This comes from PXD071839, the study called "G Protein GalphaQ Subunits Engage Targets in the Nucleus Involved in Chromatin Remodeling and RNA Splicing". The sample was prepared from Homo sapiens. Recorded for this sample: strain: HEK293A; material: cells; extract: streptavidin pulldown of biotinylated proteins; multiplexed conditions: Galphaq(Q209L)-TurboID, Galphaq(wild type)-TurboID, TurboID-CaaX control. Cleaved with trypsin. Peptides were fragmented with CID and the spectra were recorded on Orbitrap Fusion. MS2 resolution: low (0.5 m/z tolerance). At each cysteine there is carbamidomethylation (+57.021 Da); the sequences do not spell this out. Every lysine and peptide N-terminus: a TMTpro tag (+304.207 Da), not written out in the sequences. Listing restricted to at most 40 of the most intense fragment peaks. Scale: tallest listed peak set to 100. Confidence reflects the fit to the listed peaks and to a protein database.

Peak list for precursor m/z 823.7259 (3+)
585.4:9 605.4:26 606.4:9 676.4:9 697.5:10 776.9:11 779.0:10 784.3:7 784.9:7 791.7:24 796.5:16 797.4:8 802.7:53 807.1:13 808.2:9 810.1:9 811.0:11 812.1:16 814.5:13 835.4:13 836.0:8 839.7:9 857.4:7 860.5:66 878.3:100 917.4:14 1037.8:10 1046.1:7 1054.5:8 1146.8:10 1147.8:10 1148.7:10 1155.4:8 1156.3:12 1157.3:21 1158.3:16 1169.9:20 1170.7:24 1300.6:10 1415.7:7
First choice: TYQVCNVMDHSQNNWLR
Confidence: 90%
Modified residues: only the fixed ones; Chemical formula: C99[13C]7H162N30[15N]2O32S2; Theoretical neutral mass: 2468.1650 Da; Precursor mass error: -3.7 ppm; Matched intensity: 29%; Cleavages seen: 5 of 16; Taxon: Homo sapiens; Measured neutral mass: 2468.156 Da; Residues whose order the peaks leave open: T1-Q3, C5-M8, S11-R17
Matched peaks:
917.4: y7
1054.5: y8
585.4: y9^2
697.5: b3
796.5: b4
1415.7: b9
776.9: b10^2
878.3: y14-H2O^2 or y14-NH3^2
1300.6: y10 or b8
797.4: b4 iso1